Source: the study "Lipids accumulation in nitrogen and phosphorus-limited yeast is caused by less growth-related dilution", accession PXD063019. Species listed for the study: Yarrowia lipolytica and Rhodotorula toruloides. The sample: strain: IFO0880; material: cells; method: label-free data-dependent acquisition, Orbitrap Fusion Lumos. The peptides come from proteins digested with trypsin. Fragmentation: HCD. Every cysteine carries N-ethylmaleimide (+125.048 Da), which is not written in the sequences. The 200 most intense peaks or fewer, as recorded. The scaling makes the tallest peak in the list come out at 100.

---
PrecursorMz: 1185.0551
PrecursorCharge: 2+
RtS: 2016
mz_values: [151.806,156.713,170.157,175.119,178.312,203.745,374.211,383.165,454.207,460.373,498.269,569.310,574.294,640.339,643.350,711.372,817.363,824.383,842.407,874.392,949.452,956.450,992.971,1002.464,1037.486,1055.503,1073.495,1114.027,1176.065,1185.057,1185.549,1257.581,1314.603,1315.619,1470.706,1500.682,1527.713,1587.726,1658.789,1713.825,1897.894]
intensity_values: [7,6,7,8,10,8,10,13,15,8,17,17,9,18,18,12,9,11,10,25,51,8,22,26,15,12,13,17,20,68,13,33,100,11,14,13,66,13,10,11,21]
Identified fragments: 175.119 -> y1+, 374.211 -> y3+, 454.207 -> b7-H2O+, 574.294 -> y5+, 824.383 -> b11-H2O+, 842.407 -> b11+, 874.392 -> y9+, 949.452 -> y22++, 956.450 -> b13+, 992.971 -> y23++, 1002.464 -> y11+, 1037.486 -> b14-H2O+, 1055.503 -> b14+, 1073.495 -> y12+, 1114.027 -> y27++, 1176.065 -> p-H2O++, 1185.057 -> p++, 1185.549 -> p++ isotope, 1257.581 -> y14+, 1314.603 -> y15+, 1470.706 -> y17+, 1527.713 -> y18+, 1713.825 -> y20+, 1897.894 -> y22+
Ranked matches:
* AAGGGASPSSVGGVGPSAGAGGGEEAAQR (99%)
Theoretical neutral mass: 2368.1003 Da; Mass error: -2.0 ppm; Share of listed intensity explained: 75%; Cleavages seen: 15 of 28; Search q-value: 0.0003; Neutral mass: 2368.096 Da; Peptide ends: one end was not made by the enzyme; Order not shown by the fragments: G3-A6, P8-S9, S10-V11, P16-S17, G19-A20, G21-E24, E25-A26, A27-Q28